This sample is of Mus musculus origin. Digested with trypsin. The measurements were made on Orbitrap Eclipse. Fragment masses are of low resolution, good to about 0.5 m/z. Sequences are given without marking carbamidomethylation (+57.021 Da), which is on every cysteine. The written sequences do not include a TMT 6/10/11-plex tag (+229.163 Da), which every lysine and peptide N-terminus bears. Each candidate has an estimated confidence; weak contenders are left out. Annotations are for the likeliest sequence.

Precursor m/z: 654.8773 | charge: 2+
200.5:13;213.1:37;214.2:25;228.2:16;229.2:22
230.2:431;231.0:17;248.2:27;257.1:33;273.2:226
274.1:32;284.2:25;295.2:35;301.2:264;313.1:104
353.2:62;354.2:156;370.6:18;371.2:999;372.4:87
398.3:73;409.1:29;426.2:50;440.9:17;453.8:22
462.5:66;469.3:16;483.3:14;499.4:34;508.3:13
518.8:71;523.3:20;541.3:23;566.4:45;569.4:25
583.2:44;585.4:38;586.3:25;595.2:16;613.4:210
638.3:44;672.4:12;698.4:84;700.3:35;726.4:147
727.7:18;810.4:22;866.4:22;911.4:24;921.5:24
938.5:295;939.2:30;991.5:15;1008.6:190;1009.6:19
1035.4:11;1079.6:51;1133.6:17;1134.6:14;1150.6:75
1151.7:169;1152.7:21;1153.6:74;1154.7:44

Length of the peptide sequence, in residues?
A total of 10 residues.

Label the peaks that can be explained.
257.1 → y2-NH3
273.2 → a1
301.2 → b1
353.2 → y3-H2O
354.2 → y3-NH3
371.2 → y3
372.4 → y3 M+1
398.3 → b2
499.4 → b3
566.4 → y5-NH3
585.4 → a4
613.4 → b4
698.4 → a5
726.4 → b5
810.4 → y7
911.4 → y8
921.5 → b7-NH3
938.5 → b7
1008.6 → y9
1009.6 → y9 M+1

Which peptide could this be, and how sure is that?
APTNLPDPVR (confidence 99%)

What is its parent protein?
Mucosal pentraxin (Mptx1, Q8R1M8), residues 103 to 112 (shared; other genes: 1).

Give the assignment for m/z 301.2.
The annotation at m/z 301.2 is b1, which stands for the first residue (A), charge 1+.

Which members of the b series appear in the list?
b1, b2, b3, b4, b5 and b7.